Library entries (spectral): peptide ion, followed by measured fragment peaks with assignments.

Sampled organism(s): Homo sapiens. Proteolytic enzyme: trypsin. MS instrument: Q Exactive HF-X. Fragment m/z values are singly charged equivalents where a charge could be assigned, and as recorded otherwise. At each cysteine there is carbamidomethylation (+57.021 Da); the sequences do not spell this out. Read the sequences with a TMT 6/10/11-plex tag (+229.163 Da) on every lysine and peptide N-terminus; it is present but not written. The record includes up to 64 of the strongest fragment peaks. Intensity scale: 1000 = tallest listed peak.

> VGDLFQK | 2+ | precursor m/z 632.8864
101.071/33 imm Q
110.071/167
115.087/178
120.081/107 imm F
133.043/71
136.076/232
155.082/62
169.134/44
173.150/66
175.119/121
176.160/42
176.166/34
186.153/48
188.160/49
199.108/67
227.103/120
230.096/205
230.170/1000 whole tag
230.177/97
248.181/139
258.091/95
290.150/35
301.244/259 a(1)
313.243/49
329.238/399 b(1)
330.271/33
336.167/55
376.276/292 y(1)
386.260/52 b(2)
390.200/52
426.292/67
459.314/33
471.313/69
473.328/37
497.367/68
501.287/355 b(3)
504.334/103 y(2)
525.362/267
542.351/33
614.371/68 b(4)
615.386/32
616.373/54
679.437/67
714.472/39
758.442/36
761.440/67 b(5)
764.488/148 y(4)
776.452/103
907.511/35
936.536/126 y(6)
972.573/62
1035.604/53
1042.652/69
1089.620/32
1106.642/96
1108.554/46
1108.643/371
1200.781/218
1264.678/93
1264.770/852 prec
1272.815/41
1300.803/201
1385.897/46
1413.891/41
ID confidence: 99%

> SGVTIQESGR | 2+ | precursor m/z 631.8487
101.071/22 imm Q
110.071/53
112.087/24 imm R-NH3
115.087/13
133.043/23
158.092/65 y(1)-NH3
172.108/11
173.150/12
175.119/102 y(1)
175.156/14
186.153/11
188.160/12
210.025/11
215.114/24 y(2)-NH3
230.170/146 whole tag
232.141/10 y(2)
240.660/18
248.181/10
258.109/18
289.207/19 a(1)
302.146/22 y(3)-NH3
317.202/30 b(1)
319.172/93 y(3)
343.254/18
374.224/29 b(2)
376.276/11
421.706/29
439.230/22
445.297/33 a(3)
473.292/56 b(3)
480.314/29
538.298/21
556.328/22 b(4)-H2O
567.347/18
574.340/123 b(4)
576.273/15 y(5)
586.341/11
616.843/15
659.429/15 a(5)
664.364/14
666.358/18
669.414/15 b(5)-H2O
682.374/105
687.423/67 b(5)
689.359/15 y(6)
699.399/14
751.395/74
790.405/33 y(7)
814.410/55
815.482/47 b(6)
822.432/26
843.403/37
909.461/14
913.443/28
944.526/39 b(7)
946.496/38 y(9)
1031.556/12 b(8)
1033.526/49
1088.548/59
1104.560/13
1106.569/384
1218.664/19
1244.679/67
1262.691/1000 prec
ID confidence: 99%